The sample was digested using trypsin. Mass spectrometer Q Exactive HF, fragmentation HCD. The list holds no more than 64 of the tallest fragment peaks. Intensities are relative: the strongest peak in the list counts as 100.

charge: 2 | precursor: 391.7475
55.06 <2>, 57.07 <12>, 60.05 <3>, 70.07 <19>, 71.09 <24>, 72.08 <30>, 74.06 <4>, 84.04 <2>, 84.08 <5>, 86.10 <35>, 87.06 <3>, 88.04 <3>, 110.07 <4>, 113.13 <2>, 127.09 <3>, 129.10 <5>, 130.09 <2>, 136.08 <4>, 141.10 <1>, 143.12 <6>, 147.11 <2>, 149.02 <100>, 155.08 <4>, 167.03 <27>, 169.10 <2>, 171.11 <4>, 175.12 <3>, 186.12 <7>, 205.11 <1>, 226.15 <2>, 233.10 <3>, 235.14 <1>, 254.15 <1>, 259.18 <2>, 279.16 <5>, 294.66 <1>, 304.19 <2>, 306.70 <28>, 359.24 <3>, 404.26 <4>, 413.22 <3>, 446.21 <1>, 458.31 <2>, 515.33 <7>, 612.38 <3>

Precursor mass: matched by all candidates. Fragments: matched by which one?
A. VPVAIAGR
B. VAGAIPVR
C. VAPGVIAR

C - VAPGVIAR.

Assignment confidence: 0.99
Fragment ions: imm P at 70.07, imm V at 72.08, imm L/I at 86.10, a2 at 143.12, b2 at 171.11, y1 at 175.12, int. PGV at 254.15, y6²⁺ at 306.70, y3 at 359.24, y4 at 458.31, y5 at 515.33, y6 at 612.38